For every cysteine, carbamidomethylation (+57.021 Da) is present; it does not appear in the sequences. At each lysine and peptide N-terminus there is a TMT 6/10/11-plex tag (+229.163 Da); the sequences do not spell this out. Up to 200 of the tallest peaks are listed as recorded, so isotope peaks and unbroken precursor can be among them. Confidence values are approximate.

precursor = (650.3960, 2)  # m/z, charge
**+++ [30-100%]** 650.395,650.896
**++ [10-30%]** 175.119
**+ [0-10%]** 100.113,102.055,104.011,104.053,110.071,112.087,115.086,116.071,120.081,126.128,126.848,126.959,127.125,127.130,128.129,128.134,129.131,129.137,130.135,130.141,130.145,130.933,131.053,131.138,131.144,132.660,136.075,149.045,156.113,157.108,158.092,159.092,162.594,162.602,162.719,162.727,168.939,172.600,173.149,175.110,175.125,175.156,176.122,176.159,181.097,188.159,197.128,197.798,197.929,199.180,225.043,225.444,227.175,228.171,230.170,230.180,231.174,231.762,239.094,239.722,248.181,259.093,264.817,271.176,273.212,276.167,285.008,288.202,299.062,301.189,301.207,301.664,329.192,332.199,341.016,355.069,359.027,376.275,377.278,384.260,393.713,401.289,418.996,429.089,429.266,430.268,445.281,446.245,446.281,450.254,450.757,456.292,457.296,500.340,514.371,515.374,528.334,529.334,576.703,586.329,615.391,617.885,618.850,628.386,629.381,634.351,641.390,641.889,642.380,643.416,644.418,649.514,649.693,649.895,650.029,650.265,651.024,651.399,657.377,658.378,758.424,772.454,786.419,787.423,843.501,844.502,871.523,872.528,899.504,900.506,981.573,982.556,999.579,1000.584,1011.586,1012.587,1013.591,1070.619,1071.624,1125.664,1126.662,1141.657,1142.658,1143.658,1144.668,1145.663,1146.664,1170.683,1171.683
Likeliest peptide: AQVEELLLR
Probability: 99%
PTMs: only the fixed ones | Monoisotopic mass: 1298.7761 Da | Precursor mass error: +1.0 ppm | Stretches of unproven order: none
Peak assignments: 175.119 -> y1+, 288.202 -> y2+, 401.289 -> y3+, 514.371 -> y4+, 643.416 -> y5+, 772.454 -> y6+, 871.523 -> y7+, 999.579 -> y8+, 301.207 -> b1+, 429.266 -> b2+, 528.334 -> b3+, 657.377 -> b4+, 786.419 -> b5+, 899.504 -> b6+, 1012.587 -> b7+, 1125.664 -> b8+, 157.108 -> y1-H2O+, 158.092 -> y1-NH3+, 271.176 -> y2-NH3+, 384.260 -> y3-NH3+, 981.573 -> y8-H2O+, 982.556 -> y8-NH3+, 273.212 -> a1+, 500.340 -> a3+, 629.381 -> a4+, 758.424 -> a5+, 641.390 -> p-H2O++, 650.395 -> p++, 199.180 -> internal LL-CO, 227.175 -> internal LL, 259.093 -> internal EE, 102.055 -> imm(E), 112.087 -> imm(R-NH3), 230.170 -> whole tag, 126.128 -> tag reporter, 127.125 -> tag reporter, 127.130 -> tag reporter, 128.129 -> tag reporter, 128.134 -> tag reporter, 129.131 -> tag reporter, 129.137 -> tag reporter, 130.135 -> tag reporter, 130.141 -> tag reporter, 130.145 -> tag reporter, 131.138 -> tag reporter, 131.144 -> tag reporter, 176.122 -> y1+ isotope, 231.174 -> whole tag isotope, 430.268 -> b2+ isotope, 515.374 -> y4+ isotope, 529.334 -> b3+ isotope, 641.889 -> p-H2O++ isotope, 644.418 -> y5+ isotope, 650.896 -> p++ isotope, 651.399 -> p++ 2nd isotope, 658.378 -> b4+ isotope, 787.423 -> b5+ isotope, 872.528 -> y7+ isotope, 900.506 -> b6+ isotope, 1000.584 -> y8+ isotope, 1013.591 -> b7+ isotope, 1126.662 -> b8+ isotope

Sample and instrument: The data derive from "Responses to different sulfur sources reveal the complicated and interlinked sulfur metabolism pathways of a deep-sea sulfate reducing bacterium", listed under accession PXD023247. The biological material was derived from Oceanidesulfovibrio marinus. Conditions of this sample: run type: fraction series; strain: CS1; material: cells. The digesting enzyme was trypsin. The fragmentation method was HCD, and the measurements were made on Q Exactive Plus.